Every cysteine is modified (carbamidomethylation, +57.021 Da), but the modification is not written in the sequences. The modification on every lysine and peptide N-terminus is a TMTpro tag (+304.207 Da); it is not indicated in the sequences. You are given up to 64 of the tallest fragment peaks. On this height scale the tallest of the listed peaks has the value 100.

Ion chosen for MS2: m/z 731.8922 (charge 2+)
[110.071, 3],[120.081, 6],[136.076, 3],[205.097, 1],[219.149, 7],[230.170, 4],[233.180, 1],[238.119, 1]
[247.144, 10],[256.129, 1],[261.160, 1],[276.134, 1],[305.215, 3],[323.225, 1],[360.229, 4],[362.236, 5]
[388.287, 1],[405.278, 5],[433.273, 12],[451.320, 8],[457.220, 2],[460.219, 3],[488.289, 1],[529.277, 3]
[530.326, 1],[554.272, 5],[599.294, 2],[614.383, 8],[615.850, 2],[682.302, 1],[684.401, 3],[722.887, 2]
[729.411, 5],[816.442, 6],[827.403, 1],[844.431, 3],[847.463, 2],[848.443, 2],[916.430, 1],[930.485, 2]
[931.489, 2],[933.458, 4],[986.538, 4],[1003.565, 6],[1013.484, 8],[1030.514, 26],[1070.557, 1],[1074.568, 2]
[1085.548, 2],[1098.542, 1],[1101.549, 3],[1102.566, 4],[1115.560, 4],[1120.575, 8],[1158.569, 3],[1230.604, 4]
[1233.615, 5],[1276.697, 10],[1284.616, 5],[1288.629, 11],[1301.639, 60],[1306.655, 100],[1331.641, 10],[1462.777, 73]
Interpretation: GAPPGYRPSAW
Chance of being right: 0.99
Modified residues: only the fixed ones; Elemental formula: C62[13C]7H100N16[15N]2O17; Cleavages seen: 8 of 10; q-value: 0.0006; Taxon: Rattus norvegicus; Observed mass: 1461.770 Da; Residues whose order the peaks leave open: P4-G5, P8-S9
Fragment assignments: immonium Y = 136.076 | y1 = 205.097 | y2 = 276.134 | cleaved tag = 305.215 | b1 = 362.236 | a2 = 405.278 | b2 = 433.273 | y4 = 460.219 | b3 = 530.326 | y5-NH3 = 599.294 | b5 = 684.401 | parent-H2O^2 = 722.887 | b6 = 847.463 | y8-NH3 = 916.430 | y8 = 933.458 | b7-NH3 = 986.538 | b7 = 1003.565 | y9-NH3 = 1013.484 | y9 = 1030.514 | y10 = 1101.549 | parent = 1462.777

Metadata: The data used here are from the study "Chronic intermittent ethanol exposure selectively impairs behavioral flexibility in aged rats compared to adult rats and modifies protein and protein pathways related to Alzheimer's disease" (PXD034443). The specimen is from Rattus norvegicus. Experimental condition: material: hippocampus; time: young adult (8 weeks old at start); tmt mix: ethanol gavage and water gavage rats; fraction: 4. The peptides result from digestion with trypsin. Instrument used: Q Exactive HF.